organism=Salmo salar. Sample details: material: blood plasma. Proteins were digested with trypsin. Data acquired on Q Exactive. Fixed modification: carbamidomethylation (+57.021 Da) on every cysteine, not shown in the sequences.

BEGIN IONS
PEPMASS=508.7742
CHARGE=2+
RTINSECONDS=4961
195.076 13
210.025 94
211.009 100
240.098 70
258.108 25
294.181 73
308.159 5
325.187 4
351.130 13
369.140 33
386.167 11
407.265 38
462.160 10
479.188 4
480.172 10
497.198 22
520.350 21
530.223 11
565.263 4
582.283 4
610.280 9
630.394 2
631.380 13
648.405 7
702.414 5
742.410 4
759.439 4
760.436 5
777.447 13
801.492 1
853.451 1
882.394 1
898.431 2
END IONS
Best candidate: (-17.03)-QQEQILFK
Reliability: 99%
Modified residues: cyclisation to pyroglutamate on the N-terminus
Molecular formula: C47H73N11O14
Share of listed intensity explained: 59%
Bonds covered: 5 of 7
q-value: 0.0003
Species: Salmo salar
Precursor neutral mass: 1015.534 Da
Residues whose order the peaks leave open: Q1-Q2, F7-K8
Assignments: 240.098 b2, 258.108 internal QE, 294.181 y2, 351.130 b3-H2O, 369.140 b3, 386.167 internal QEQ, 407.265 y3, 479.188 b4-H2O, 480.172 b4-NH3, 497.198 b4, 520.350 y4, 582.283 a5, 610.280 b5, 631.380 y5-NH3, 648.405 y5, 759.439 y6-H2O, 777.447 y6